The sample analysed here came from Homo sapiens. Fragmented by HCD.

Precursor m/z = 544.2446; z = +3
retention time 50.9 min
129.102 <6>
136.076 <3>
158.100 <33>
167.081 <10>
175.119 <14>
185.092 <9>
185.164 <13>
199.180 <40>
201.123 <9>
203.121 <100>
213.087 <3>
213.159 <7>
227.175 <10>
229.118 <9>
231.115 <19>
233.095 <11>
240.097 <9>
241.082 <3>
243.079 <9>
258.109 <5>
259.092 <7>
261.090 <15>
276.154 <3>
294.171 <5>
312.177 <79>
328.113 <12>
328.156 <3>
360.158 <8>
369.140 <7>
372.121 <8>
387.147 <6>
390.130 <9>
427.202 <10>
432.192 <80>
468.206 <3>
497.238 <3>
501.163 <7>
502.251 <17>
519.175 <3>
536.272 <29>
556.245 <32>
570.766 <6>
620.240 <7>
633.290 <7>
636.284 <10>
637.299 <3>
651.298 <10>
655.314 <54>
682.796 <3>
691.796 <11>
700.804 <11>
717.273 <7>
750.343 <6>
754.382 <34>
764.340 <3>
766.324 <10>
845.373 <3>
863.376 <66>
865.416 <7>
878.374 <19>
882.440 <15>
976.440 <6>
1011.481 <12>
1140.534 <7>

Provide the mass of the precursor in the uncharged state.
1629.712 Da, calculated as (m/z − 1.00728) × 3.

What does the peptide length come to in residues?
13 amino acid residues.

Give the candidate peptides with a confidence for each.
MVEMEEQVVEDHR (prob. 99%)

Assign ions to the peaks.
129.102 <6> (unknown)
136.076 <3> (unknown)
158.100 <33> (unknown)
167.081 <10> (unknown)
175.119 <14> (y(1))
185.092 <9> (unknown)
185.164 <13> (unknown)
199.180 <40> (unknown)
201.123 <9> (internal VE-CO)
203.121 <100> (a(2))
213.087 <3> (unknown)
213.159 <7> (unknown)
227.175 <10> (unknown)
229.118 <9> (internal VE)
231.115 <19> (b(2))
233.095 <11> (internal EM-CO)
240.097 <9> (internal EQ-H2O)
241.082 <3> (internal EE-H2O)
243.079 <9> (internal EM-H2O)
258.109 <5> (internal EQ)
259.092 <7> (internal EE)
261.090 <15> (internal EM)
276.154 <3> (unknown)
294.171 <5> (unknown)
312.177 <79> (y(2))
328.113 <12> (unknown)
328.156 <3> (unknown)
360.158 <8> (b(3))
369.140 <7> (internal EEQ-H2O)
372.121 <8> (internal EME-H2O)
387.147 <6> (internal EEQ)
390.130 <9> (internal EME)
427.202 <10> (y(3))
432.192 <80> (unknown)
468.206 <3> (unknown)
497.238 <3> (y(8)-H2O 2+)
501.163 <7> (unknown)
502.251 <17> (unknown)
519.175 <3> (internal EMEE)
536.272 <29> (unknown)
556.245 <32> (y(4))
570.766 <6> (y(9) 2+)
620.240 <7> (b(5))
633.290 <7> (unknown)
636.284 <10> (y(10) 2+)
637.299 <3> (y(5)-H2O)
651.298 <10> (unknown)
655.314 <54> (y(5))
682.796 <3> (unknown)
691.796 <11> (y(11)-H2O 2+)
700.804 <11> (y(11) 2+)
717.273 <7> (unknown)
750.343 <6> (y(12) 2+)
754.382 <34> (y(6))
764.340 <3> (unknown)
766.324 <10> (unknown)
845.373 <3> (unknown)
863.376 <66> (unknown)
865.416 <7> (y(7)-NH3)
878.374 <19> (unknown)
882.440 <15> (y(7))
976.440 <6> (unknown)
1011.481 <12> (y(8))
1140.534 <7> (y(9))